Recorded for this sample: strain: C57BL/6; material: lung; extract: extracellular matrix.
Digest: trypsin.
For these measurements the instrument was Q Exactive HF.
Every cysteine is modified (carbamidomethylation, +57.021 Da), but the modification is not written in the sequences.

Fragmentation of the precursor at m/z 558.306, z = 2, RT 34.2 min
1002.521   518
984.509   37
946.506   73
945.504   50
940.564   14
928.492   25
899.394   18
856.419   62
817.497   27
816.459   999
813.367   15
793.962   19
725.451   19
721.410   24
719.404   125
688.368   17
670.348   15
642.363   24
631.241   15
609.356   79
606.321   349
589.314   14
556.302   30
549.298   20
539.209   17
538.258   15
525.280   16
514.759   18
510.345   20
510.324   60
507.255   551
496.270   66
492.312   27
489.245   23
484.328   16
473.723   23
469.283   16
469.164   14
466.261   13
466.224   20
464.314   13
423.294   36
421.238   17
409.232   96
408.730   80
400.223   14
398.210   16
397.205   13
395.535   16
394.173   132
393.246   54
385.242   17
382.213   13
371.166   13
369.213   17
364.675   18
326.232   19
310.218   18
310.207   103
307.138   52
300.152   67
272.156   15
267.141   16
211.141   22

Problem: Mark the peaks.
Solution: [(211.141, "int(PL)"), (272.156, "a(3)+"), (300.152, "b(3)+"), (307.138, "y(2)+"), (369.213, "a(4)+"), (394.173, "y(3)+"), (397.205, "b(4)+"), (400.223, "y(7)-NH3++"), (408.730, "y(7)++"), (423.294, "int(PLVL)"), (489.245, "y(4)-H2O+"), (507.255, "y(4)+"), (510.324, "int(PLVLS)"), (549.298, "prec-H2O++"), (606.321, "y(5)+"), (609.356, "b(6)+"), (719.404, "y(6)+"), (816.459, "y(7)+"), (945.504, "y(8)+"), (984.509, "y(9)-H2O+"), (1002.521, "y(9)+")]

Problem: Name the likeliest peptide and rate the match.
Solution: IGEPLVLSCK (prob. 99%)

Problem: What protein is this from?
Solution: Advanced glycosylation end product-specific receptor (Ager, Q62151), residues 30 to 39.

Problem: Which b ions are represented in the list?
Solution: b3, b4 and b6.